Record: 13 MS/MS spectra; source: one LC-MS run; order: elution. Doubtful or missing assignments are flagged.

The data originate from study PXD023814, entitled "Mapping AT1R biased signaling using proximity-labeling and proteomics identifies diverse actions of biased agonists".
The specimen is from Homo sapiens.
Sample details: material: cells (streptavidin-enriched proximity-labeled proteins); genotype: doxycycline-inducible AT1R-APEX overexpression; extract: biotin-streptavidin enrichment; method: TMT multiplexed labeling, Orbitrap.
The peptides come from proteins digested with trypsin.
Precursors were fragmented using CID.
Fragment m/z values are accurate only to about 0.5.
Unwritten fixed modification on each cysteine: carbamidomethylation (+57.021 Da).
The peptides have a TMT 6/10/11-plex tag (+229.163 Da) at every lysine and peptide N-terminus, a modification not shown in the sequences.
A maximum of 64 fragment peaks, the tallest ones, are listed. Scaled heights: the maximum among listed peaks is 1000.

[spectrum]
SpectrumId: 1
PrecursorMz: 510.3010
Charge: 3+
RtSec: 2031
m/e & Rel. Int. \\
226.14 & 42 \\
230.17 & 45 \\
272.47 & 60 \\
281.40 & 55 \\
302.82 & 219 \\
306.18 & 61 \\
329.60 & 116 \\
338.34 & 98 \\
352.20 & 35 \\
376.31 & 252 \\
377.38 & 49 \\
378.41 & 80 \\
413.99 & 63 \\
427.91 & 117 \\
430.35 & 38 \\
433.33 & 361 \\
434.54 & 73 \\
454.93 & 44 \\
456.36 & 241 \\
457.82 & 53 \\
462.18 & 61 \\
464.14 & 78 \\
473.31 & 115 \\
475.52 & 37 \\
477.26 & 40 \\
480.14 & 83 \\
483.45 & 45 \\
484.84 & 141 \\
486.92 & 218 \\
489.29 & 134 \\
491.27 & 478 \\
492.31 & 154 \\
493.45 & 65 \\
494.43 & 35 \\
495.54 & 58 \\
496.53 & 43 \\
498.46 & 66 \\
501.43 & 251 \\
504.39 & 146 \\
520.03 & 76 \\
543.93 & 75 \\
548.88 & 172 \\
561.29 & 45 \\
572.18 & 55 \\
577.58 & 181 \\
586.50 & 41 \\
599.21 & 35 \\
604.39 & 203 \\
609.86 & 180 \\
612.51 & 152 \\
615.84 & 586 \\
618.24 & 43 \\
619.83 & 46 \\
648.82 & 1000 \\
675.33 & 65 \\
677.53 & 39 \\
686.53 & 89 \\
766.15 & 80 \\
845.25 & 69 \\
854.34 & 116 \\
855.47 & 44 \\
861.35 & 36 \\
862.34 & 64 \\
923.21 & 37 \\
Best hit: FSPPPVGGQGK (confident, 99%)
Precursor mass error: -0.2 ppm
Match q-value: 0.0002
Labelled peaks: 376.31: y1, 433.33: y2, 675.33: y5, 338.34: y5++, 464.14: b2, 854.34: b6, 427.91: b6++, 456.36: b7++, 548.88: b9++, 577.58: b10++, 484.84: y8++ or b8++, 504.39: p-H2O+++, 855.47: b6 M+1

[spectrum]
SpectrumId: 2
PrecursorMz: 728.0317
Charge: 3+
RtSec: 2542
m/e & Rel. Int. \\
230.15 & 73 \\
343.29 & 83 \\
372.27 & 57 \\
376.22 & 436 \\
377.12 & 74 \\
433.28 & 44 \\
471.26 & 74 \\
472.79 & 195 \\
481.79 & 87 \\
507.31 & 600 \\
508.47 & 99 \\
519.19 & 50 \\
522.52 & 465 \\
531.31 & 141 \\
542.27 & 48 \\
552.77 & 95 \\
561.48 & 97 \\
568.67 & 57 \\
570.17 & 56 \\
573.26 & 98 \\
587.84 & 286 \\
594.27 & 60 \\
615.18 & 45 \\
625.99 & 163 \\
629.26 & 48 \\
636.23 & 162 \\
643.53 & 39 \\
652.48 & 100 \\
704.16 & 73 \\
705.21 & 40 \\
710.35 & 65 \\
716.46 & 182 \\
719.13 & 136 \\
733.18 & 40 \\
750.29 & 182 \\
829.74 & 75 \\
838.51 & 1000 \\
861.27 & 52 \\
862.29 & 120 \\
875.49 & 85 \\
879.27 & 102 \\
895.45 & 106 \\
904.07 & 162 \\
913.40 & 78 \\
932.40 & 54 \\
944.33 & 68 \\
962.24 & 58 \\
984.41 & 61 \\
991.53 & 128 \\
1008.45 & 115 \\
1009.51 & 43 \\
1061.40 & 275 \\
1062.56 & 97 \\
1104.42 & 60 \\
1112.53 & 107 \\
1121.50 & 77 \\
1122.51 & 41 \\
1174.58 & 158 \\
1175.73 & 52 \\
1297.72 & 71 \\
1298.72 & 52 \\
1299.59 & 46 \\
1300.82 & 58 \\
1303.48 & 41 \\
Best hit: DVEMGNSVIEENEMK (confident, 99%)
Precursor mass error: +1.5 ppm
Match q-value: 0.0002
Labelled peaks: 376.22: y1, 507.31: y2, 636.23: y3, 750.29: y4, 879.27: y5, 1008.45: y6, 1121.50: y7, 561.48: y7++, 573.26: b3, 704.16: b4, 875.49: b6, 481.79: b7++, 1061.40: b8, 531.31: b8++, 1174.58: b9, 587.84: b9++, 1303.48: b10, 652.48: b10++, 838.51: b13++, 904.07: b14++, 862.29: y5-NH3, 472.79: b7-H2O++, 522.52: b8-H2O++, 552.77: y7-NH3++ or y7-H2O++, 377.12: y1 M+1, 508.47: y2 M+1, 705.21: b4 M+1, 1009.51: y6 M+1, 1062.56: b8 M+1, 1122.51: y7 M+1, 1175.73: b9 M+1

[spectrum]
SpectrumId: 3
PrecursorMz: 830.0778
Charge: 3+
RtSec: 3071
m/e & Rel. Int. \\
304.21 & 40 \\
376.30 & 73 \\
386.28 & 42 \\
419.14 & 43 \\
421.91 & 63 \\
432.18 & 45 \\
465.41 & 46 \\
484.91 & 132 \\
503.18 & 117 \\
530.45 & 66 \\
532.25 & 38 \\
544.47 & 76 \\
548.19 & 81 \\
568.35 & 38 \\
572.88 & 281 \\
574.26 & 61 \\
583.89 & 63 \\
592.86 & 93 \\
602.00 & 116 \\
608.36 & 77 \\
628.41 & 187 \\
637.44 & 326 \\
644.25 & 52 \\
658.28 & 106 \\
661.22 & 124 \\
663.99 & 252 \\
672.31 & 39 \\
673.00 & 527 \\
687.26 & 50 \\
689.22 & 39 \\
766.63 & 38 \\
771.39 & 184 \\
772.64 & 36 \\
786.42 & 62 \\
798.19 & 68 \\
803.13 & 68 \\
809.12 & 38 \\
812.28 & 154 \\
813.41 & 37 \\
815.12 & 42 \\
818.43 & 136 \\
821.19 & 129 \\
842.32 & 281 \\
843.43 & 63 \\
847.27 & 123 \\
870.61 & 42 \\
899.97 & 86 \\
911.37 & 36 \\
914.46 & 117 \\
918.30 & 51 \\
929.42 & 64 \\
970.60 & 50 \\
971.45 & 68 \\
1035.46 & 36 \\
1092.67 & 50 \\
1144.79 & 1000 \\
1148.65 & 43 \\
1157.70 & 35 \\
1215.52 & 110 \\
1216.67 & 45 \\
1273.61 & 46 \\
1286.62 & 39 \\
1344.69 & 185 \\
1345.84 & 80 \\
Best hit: TAGAQLASGTDAAPEAWLEDER (confident, 99%)
Precursor mass error: +1.4 ppm
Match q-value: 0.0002
Labelled peaks: 304.21: y2, 419.14: y3, 548.19: y4, 661.22: y5, 847.27: y6, 918.30: y7, 572.88: y9++, 1215.52: y10, 608.36: y10++, 1286.62: y11, 658.28: b5, 771.39: b6, 842.32: b7, 929.42: b8, 602.00: b11++, 1273.61: b12, 637.44: b12++, 1344.69: b13, 673.00: b13++, 821.19: b16++, 914.46: b17++, 1157.70: b21++, 911.37: b8-H2O, 592.86: b11-H2O++, 628.41: b12-H2O++, 663.99: b13-H2O++, 812.28: b16-H2O++, 843.43: b7 M+1, 1216.67: y10 M+1, 1345.84: b13 M+1

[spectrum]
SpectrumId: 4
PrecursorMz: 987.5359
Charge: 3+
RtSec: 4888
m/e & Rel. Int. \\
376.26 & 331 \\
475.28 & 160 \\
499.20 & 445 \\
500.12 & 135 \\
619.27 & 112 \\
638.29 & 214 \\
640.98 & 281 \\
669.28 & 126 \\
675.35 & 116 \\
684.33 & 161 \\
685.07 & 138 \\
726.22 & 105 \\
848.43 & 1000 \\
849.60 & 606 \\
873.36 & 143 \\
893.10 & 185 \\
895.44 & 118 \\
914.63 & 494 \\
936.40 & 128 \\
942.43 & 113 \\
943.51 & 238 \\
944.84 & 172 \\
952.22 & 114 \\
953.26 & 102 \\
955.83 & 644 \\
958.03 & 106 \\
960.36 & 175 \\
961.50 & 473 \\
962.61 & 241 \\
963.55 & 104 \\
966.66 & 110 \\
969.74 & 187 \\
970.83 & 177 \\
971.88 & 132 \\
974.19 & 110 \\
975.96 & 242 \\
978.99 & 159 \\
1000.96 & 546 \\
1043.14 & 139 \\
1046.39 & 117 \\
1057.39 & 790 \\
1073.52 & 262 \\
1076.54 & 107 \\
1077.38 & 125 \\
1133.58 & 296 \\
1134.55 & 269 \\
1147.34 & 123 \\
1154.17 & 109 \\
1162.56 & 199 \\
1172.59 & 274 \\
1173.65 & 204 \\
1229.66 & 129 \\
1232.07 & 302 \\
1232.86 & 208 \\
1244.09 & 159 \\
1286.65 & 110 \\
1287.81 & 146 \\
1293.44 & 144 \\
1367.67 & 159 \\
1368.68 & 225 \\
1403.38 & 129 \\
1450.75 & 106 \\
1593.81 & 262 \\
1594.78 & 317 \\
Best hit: GPDGLGFSIVGGYGSPHGDLPIYVK (confident, 99%)
Precursor mass error: +0.3 ppm
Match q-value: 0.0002
Labelled peaks: 376.26: y1, 475.28: y2, 638.29: y3, 848.43: y5, 961.50: y6, 1076.54: y7, 1133.58: y8, 1367.67: y10, 684.33: y10++, 895.44: y15++, 944.84: y16++, 1232.07: y22++, 499.20: b3, 669.28: b5, 726.22: b6, 873.36: b7, 960.36: b8, 1073.52: b9, 1172.59: b10, 1229.66: b11, 1286.65: b12, 1593.81: b15, 914.63: b17++, 1057.39: b20++, 1162.56: b22++, 1244.09: b23++, 1293.44: b24++, 942.43: b8-H2O, 1000.96: y17++ or b19++, 500.12: b3 M+1, 849.60: y5 M+1, 962.61: y6 M+1, 1134.55: y8 M+1, 1173.65: b10 M+1, 1594.78: b15 M+1

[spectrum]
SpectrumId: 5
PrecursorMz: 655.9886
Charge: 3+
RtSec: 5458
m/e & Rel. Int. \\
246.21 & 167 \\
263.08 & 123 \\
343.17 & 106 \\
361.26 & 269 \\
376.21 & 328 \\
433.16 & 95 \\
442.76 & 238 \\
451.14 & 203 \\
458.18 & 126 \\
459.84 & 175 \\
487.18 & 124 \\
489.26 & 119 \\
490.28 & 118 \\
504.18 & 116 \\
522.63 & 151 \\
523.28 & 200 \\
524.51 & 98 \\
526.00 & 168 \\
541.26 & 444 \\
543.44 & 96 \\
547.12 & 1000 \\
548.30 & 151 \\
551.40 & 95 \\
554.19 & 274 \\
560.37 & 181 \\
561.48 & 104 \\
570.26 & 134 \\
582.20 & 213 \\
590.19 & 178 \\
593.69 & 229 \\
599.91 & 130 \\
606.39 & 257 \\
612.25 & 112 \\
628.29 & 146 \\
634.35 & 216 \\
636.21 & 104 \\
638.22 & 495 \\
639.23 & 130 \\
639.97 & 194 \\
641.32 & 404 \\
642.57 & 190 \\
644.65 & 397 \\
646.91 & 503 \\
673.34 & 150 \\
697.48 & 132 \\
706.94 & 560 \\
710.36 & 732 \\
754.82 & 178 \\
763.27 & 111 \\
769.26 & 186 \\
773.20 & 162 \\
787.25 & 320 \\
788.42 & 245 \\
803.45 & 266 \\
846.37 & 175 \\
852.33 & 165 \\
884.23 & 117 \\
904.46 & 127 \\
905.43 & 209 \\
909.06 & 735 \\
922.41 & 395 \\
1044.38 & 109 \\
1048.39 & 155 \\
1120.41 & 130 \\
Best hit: SGLWNMSDWIWDAR (confident, 99%)
Precursor mass error: +1.7 ppm
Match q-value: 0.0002
Labelled peaks: 246.21: y2, 361.26: y3, 547.12: y4, 846.37: y6, 1048.39: y8, 590.19: y9++, 646.91: y10++, 487.18: b3, 673.34: b4, 787.25: b5, 1120.41: b8, 710.36: b10++, 803.45: b11++, 343.17: y3-H2O, 769.26: b5-H2O, 644.65: b9-H2O++, 548.30: y4 M+1

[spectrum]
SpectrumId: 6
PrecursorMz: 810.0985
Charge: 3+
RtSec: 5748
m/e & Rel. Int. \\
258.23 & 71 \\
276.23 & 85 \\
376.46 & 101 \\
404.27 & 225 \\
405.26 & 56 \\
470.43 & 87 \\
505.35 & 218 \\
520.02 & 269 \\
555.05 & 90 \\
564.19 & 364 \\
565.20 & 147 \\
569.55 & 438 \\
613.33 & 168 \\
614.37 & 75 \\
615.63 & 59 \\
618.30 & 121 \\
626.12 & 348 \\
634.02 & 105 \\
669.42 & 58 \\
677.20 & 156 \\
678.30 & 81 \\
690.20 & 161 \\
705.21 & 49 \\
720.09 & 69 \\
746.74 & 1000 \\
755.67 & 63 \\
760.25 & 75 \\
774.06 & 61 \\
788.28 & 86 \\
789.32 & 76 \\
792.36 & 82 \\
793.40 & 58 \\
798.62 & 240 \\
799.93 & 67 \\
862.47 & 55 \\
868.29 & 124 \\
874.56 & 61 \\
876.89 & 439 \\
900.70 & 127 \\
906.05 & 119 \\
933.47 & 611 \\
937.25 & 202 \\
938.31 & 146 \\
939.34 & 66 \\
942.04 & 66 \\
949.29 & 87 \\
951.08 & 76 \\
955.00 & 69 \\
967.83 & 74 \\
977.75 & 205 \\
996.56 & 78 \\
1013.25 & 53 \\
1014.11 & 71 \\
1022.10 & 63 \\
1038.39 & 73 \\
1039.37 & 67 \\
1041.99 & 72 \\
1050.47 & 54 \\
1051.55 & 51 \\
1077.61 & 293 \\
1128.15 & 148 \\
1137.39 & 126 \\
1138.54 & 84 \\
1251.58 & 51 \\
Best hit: AAQLPNDVVLQIMELCGATR (probable, 90%)
Precursor mass error: -3.3 ppm
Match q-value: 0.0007
Labelled peaks: 276.23: y2, 404.27: y4, 564.19: y5, 677.20: y6, 937.25: y8, 1050.47: y9, 613.33: b4, 470.43: b7++, 1038.39: b8, 1137.39: b9, 569.55: b9++, 626.12: b10++, 690.20: b11++, 746.74: b12++, 876.89: b14++, 933.47: b15++, 1013.25: b16++, 788.28: y7-H2O, 405.26: y4 M+1, 565.20: y5 M+1, 614.37: b4 M+1, 678.30: y6 M+1, 938.31: y8 M+1, 1138.54: b9 M+1

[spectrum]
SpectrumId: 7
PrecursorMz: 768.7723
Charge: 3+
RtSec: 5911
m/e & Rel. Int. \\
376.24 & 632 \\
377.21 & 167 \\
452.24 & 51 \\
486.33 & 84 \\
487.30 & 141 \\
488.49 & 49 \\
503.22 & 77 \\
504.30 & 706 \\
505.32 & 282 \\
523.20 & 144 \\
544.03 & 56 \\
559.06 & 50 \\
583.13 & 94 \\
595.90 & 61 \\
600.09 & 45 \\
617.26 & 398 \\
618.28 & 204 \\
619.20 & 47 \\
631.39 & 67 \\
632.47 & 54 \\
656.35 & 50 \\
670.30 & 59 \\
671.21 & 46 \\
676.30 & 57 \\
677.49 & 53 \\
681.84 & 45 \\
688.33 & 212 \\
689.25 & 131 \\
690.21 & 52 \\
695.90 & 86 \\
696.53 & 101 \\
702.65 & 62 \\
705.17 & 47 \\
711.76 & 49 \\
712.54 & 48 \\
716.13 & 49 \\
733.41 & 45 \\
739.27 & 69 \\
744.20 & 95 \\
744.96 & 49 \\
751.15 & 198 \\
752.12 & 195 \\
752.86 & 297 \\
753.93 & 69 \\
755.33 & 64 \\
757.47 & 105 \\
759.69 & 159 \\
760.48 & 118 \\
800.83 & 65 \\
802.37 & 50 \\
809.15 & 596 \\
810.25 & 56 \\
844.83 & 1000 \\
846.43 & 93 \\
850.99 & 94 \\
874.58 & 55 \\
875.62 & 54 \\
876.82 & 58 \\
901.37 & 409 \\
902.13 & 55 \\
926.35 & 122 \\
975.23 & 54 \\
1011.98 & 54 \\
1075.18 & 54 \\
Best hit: FPQTATEWAEILALQK (probable, 90%)
Precursor mass error: +0.8 ppm
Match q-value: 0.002
Labelled peaks: 376.24: y1, 504.30: y2, 617.26: y3, 688.33: y4, 595.90: b8++, 631.39: b9++, 695.90: b10++, 752.86: b11++, 809.15: b12++, 844.83: b13++, 901.37: b14++, 486.33: y2-H2O, 487.30: y2-NH3, 488.49: y2-NH3 M+1, 505.32: y2 M+1, 618.28: y3 M+1

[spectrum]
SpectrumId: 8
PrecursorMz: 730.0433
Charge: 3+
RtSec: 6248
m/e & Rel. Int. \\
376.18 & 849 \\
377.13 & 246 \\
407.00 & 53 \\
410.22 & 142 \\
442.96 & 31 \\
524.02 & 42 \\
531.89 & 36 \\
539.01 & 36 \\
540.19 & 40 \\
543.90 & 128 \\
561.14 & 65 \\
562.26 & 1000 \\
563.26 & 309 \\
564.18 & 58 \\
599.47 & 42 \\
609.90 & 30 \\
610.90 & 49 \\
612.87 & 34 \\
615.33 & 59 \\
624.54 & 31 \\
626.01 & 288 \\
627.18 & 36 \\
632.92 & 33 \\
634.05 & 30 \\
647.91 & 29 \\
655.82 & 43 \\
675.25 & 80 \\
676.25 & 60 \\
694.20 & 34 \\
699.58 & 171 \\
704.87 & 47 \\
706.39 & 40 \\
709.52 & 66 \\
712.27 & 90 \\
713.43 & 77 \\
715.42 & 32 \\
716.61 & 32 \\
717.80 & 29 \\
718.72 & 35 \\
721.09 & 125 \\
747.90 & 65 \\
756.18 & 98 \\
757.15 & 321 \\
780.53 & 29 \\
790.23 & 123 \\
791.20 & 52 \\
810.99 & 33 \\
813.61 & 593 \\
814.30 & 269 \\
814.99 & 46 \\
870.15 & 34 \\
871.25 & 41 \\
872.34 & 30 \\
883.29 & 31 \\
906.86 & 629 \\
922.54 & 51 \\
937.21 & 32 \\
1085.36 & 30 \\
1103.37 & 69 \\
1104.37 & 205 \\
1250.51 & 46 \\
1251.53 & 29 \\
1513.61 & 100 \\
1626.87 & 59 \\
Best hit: unknown

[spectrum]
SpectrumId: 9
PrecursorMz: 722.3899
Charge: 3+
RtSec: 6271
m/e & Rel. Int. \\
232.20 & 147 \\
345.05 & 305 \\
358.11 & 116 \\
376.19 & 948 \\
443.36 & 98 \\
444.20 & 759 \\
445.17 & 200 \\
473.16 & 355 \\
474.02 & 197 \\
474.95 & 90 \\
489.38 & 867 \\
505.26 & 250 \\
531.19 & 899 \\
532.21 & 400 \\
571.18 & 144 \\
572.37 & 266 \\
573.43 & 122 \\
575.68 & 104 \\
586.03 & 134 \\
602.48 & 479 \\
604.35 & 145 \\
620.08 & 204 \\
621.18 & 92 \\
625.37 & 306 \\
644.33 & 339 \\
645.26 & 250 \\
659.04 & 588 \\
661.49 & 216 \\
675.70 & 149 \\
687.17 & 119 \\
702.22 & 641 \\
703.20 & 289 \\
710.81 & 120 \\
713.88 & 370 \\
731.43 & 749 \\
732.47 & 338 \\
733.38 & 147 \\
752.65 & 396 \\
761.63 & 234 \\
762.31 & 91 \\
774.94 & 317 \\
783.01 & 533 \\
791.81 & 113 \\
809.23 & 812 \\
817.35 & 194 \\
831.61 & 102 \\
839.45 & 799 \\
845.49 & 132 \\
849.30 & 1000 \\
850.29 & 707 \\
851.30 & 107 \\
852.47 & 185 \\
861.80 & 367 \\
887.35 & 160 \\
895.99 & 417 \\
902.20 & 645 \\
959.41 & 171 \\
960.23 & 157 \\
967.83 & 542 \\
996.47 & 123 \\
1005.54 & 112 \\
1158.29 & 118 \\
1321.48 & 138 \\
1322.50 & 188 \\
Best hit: DLLMFPMEDISISVIGR (confident, 99%)
Precursor mass error: +0.2 ppm
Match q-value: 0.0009
Labelled peaks: 232.20: y2, 444.20: y4, 531.19: y5, 644.33: y6, 731.43: y7, 959.41: y9, 659.04: y12++, 571.18: b3, 702.22: b4, 849.30: b5, 1321.48: b9, 661.49: b9++, 761.63: b11++, 861.80: b13++, 967.83: b15++, 996.47: b16++, 845.49: y15-H2O++, 852.47: b13-H2O++, 345.05: y3 or b1, 445.17: y4 M+1, 532.21: y5 M+1, 703.20: b4 M+1, 850.29: b5 M+1

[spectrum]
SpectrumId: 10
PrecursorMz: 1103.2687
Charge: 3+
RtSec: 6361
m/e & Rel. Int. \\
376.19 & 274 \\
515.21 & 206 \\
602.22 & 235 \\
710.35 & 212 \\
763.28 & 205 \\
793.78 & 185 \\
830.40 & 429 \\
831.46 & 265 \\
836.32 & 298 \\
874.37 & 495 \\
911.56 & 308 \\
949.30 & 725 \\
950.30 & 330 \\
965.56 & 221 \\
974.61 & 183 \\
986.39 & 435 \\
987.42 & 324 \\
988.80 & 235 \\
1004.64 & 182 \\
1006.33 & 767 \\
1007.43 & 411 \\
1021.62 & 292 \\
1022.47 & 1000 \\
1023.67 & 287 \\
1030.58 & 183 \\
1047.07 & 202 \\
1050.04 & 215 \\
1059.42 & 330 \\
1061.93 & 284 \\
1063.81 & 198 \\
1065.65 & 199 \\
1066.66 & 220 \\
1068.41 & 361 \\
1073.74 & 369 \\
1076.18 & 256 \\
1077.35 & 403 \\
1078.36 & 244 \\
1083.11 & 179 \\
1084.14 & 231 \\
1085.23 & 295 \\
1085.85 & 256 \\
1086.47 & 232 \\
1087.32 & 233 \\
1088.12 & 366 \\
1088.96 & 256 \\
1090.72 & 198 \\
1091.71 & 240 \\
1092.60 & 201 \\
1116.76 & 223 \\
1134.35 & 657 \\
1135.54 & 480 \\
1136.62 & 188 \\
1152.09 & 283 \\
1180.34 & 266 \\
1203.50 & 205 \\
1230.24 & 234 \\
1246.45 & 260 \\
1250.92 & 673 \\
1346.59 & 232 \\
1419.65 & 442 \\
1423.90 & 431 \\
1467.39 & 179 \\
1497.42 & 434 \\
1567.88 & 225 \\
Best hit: MVVTAVGVNSQTGIIFTLLGAGGEEEEK (probable, 90%)
Precursor mass error: +1.7 ppm
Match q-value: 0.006
Labelled peaks: 376.19: y1, 763.28: y4, 949.30: y6, 1006.33: y7, 1077.35: y8, 1134.35: y9, 830.40: b6, 986.39: b8, 793.78: b14++, 974.61: b17++, 1088.12: b19++, 1152.09: b21++, 1180.34: b22++, 965.56: b17-H2O++, 831.46: b6 M+1, 950.30: y6 M+1, 987.42: b8 M+1, 1007.43: y7 M+1, 1078.36: y8 M+1, 1135.54: y9 M+1

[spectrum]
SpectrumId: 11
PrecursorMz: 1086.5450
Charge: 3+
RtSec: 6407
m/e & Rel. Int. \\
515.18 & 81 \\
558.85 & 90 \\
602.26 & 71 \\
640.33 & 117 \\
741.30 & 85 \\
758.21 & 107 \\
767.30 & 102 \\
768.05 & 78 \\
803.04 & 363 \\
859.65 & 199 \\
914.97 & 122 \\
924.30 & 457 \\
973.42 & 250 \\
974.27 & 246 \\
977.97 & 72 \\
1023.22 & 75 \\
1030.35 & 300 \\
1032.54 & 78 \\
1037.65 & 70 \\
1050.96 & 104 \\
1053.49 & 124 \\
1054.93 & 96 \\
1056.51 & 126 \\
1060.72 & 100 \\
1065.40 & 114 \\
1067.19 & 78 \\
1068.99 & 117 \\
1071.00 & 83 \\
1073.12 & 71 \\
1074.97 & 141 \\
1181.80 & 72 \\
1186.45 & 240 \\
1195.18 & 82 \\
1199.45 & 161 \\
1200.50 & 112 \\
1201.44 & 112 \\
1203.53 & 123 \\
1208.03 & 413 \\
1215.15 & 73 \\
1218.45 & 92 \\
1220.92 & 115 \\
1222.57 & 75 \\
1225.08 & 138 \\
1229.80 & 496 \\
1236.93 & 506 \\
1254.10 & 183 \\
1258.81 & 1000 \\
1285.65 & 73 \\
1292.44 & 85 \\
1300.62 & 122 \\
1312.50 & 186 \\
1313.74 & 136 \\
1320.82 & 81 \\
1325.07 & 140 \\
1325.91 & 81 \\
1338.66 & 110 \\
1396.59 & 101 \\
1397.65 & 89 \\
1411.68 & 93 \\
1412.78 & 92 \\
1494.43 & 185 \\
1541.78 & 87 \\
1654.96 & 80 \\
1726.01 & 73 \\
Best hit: EDANVFASAMMHALEVLNSQETGPTLPR (probable, 90%)
Precursor mass error: +2.2 ppm
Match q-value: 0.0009
Labelled peaks: 640.33: y6, 1199.45: y11, 1312.50: y12, 1411.68: y13, 758.21: b5, 1396.59: b11, 767.30: b12++, 803.04: b13++, 859.65: b14++, 924.30: b15++, 973.42: b16++, 1030.35: b17++, 1258.81: b21++, 914.97: b15-H2O++, 741.30: y7 or b5-NH3, 1300.62: y24++ or b22-H2O++, 1200.50: y11 M+1, 1397.65: b11 M+1, 1412.78: y13 M+1

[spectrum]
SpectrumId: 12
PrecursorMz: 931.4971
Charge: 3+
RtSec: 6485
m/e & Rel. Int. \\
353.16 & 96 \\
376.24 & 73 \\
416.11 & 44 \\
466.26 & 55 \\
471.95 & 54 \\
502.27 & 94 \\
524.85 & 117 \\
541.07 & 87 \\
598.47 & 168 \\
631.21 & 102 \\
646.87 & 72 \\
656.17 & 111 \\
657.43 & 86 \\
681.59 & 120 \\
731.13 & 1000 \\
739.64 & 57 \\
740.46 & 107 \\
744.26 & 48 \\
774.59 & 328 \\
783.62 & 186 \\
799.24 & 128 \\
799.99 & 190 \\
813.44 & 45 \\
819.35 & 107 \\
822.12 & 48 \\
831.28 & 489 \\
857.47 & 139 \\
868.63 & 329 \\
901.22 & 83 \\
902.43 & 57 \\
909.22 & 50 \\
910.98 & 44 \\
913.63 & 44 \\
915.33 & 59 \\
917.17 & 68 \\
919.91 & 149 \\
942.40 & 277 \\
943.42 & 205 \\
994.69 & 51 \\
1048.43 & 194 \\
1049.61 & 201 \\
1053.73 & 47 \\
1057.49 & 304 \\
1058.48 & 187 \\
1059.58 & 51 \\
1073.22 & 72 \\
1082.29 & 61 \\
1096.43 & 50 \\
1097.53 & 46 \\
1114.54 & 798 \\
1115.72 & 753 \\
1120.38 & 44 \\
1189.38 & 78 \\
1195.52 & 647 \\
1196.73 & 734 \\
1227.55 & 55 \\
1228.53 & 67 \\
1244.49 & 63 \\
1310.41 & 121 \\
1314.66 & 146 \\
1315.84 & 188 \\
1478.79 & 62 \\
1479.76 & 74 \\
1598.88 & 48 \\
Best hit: QWVEEFFPSVSLGDPTLETLLR (confident, 99%)
Precursor mass error: +2.1 ppm
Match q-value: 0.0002
Labelled peaks: 502.27: y4, 631.21: y5, 942.40: y8, 471.95: y8++, 1057.49: y9, 1114.54: y10, 1227.55: y11, 1314.66: y12, 799.24: y15++, 1048.43: b6, 524.85: b6++, 1195.52: b7, 598.47: b7++, 1478.79: b10, 783.62: b11++, 868.63: b13++, 1196.73: b19++, 1096.43: y10-H2O, 774.59: b11-H2O++, 943.42: y8 M+1, 1058.48: y9 M+1

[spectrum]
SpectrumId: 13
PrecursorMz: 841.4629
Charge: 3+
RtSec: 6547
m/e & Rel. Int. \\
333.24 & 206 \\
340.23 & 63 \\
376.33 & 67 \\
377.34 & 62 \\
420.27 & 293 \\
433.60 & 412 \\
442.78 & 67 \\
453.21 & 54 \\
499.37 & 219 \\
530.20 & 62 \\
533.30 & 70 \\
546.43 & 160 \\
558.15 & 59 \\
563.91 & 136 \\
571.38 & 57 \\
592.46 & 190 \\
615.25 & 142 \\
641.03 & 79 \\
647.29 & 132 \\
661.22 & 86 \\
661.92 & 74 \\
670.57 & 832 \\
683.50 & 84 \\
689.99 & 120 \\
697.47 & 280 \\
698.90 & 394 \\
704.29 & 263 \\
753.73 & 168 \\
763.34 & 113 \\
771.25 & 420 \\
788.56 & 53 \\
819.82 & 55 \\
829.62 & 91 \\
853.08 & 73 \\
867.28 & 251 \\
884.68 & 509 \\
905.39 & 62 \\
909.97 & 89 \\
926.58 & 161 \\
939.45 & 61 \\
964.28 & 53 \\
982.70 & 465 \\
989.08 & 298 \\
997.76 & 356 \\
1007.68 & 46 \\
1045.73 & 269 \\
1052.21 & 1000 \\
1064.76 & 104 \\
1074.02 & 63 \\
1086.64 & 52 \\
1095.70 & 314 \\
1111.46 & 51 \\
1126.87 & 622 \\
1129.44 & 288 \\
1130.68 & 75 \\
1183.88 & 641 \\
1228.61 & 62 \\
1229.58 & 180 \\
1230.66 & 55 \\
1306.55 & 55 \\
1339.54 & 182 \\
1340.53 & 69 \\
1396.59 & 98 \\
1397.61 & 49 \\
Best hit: IDIVTLLEGPIFDYGNISGTR (confident, 99%)
Precursor mass error: +1.5 ppm
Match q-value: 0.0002
Labelled peaks: 333.24: y3, 420.27: y4, 533.30: y5, 647.29: y6, 704.29: y7, 982.70: y9, 1129.44: y10, 1339.54: y12, 1396.59: y13, 698.90: y13++, 763.34: y14++, 571.38: b3, 884.68: b6, 997.76: b7, 499.37: b7++, 1126.87: b8, 563.91: b8++, 1183.88: b9, 592.46: b9++, 641.03: b10++, 697.47: b11++, 771.25: b12++, 909.97: b14++, 1052.21: b17++, 1095.70: b18++, 689.99: y13-H2O++, 1086.64: b18-H2O++, 670.57: y12++ or b4, 1340.53: y12 M+1, 1397.61: y13 M+1